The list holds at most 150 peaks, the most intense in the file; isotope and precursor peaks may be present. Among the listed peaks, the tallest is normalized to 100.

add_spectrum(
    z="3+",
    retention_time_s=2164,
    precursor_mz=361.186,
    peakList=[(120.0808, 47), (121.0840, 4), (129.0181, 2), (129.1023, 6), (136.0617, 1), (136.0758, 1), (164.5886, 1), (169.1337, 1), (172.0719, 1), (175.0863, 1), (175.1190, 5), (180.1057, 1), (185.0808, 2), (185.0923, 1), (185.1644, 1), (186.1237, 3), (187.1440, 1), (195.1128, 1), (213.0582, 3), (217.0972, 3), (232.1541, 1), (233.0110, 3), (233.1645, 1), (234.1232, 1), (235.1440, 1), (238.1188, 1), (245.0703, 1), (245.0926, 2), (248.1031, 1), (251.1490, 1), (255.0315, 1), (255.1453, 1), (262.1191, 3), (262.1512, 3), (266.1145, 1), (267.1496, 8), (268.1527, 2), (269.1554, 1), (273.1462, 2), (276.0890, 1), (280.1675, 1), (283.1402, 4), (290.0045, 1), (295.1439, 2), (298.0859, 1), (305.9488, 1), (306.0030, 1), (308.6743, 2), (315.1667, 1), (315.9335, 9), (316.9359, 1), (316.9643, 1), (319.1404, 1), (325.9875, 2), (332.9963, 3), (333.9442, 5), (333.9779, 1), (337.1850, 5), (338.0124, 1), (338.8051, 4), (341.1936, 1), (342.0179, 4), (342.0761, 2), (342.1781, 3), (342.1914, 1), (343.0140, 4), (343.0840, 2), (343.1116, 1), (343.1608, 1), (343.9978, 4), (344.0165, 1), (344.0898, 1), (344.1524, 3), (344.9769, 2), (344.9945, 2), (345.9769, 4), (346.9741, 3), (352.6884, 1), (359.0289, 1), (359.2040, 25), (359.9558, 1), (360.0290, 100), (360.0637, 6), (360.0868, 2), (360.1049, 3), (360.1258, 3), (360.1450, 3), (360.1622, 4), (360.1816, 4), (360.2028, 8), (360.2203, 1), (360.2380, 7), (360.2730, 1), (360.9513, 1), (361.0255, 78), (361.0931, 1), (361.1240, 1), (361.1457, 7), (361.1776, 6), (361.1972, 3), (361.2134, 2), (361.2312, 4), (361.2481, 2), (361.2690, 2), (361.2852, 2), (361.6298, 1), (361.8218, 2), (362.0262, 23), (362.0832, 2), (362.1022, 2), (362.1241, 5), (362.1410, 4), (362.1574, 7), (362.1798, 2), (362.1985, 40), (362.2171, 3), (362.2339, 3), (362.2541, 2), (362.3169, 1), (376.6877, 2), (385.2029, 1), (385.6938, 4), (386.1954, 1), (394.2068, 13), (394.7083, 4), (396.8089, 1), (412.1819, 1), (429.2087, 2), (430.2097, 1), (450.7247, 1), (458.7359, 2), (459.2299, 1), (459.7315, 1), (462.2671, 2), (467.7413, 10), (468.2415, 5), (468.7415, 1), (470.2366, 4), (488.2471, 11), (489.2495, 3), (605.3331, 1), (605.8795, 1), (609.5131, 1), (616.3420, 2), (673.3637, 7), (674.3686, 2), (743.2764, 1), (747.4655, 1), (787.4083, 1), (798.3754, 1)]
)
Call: FFNGKEPSR (prob. 99%)
Modifications: none
Theoretical neutral mass: 1080.5352 Da
Share of listed intensity explained: 29%
Protein match: Endoplasmic reticulum chaperone BiP (HSPA5, P11021)
Residues: 378-386
Organism: Homo sapiens
Peptide ends: one end was not made by the enzyme
Fragment matches: 175.12: y1; 262.15: y2; 359.20: y3; 180.11: y3(2+); 488.25: y4; 616.34: y5; 308.67: y5(2+); 673.36: y6; 337.19: y6(2+); 787.41: y7; 394.21: y7(2+); 467.74: y8(2+); 295.14: b2; 341.19: y3-H2O; 342.18: y3-NH3; 470.24: y4-H2O; 385.20: y7-H2O(2+); 385.69: y7-NH3(2+); 458.74: y8-H2O(2+); 459.23: y8-NH3(2+); 267.15: a2; 172.07: int NG; 185.09: int PS; 186.12: int GK; 234.12: int FN-CO; 262.12: int FN; 315.17: int GKE; 319.14: int FNG; 429.21: int NGKE; 120.08: immonium F; 121.08: immonium F 13C; 268.15: a2 13C; 386.20: y7-NH3(2+) 13C; 394.71: y7(2+) 13C; 468.24: y8(2+) 13C; 468.74: y8(2+) 13C2; 489.25: y4 13C; 674.37: y6 13C

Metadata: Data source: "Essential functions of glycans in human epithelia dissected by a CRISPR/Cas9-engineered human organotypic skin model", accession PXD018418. Organism of origin: Homo sapiens. Sample conditions: run type: fraction series; strain: N/TERT-1 keratinocytes; material: cells; medium: Keratinocyte Serum-free Medium; extract: Jacalin LWAC O-GalNAc glycopeptide enrichment after neuraminidase; fraction: high pH fraction 3. The protease here was trypsin. Instrument of acquisition: Orbitrap Fusion Lumos.